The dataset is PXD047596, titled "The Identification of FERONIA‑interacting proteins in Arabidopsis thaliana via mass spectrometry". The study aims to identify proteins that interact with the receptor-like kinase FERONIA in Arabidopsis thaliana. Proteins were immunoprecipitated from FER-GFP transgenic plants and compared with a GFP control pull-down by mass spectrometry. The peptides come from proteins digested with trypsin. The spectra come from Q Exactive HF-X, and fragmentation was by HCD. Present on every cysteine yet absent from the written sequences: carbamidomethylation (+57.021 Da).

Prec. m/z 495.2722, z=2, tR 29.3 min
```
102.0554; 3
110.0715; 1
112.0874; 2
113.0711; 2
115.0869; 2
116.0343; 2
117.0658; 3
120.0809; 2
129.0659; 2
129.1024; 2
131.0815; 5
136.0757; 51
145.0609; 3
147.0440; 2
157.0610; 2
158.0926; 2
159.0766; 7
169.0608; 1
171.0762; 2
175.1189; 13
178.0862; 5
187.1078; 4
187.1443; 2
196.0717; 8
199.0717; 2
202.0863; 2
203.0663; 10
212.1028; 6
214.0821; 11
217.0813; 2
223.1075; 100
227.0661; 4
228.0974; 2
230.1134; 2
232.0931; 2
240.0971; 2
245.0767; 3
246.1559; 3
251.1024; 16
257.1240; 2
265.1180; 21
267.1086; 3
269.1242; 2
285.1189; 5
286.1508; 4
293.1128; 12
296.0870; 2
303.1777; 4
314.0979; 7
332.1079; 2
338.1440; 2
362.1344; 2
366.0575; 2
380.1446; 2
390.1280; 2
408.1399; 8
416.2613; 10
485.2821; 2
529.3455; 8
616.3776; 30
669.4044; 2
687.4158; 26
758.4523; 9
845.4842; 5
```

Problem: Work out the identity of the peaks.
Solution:
m/z 175.12: y1 +R
m/z 303.18: y2 +Q
m/z 416.26: y3 +I
m/z 529.35: y4 +L
m/z 616.38: y5 +S
m/z 687.42: y6 +A
m/z 758.45: y7 +A
m/z 845.48: y8 +S
m/z 145.06: b2 +GS
m/z 232.09: b3 +S
m/z 158.09: y1-17
m/z 286.15: y2-17
m/z 669.40: y6-18
m/z 214.08: b3-18
m/z 285.12: b4-18
m/z 117.07: a2
m/z 212.10: SAA-18 internal
m/z 230.11: SAA internal
m/z 112.09: imm. R-17

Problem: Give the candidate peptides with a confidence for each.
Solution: GSSAASLIQR (confidence 99%)

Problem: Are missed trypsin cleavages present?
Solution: None present.

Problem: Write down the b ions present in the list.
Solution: b2 and b3.

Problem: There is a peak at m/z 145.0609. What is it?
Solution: Assignment for m/z 145.0609: b2, i.e. the first 2 residues (GS), charge 1+.

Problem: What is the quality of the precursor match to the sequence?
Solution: The computed m/z is 495.2724; the error is therefore -0.3 ppm.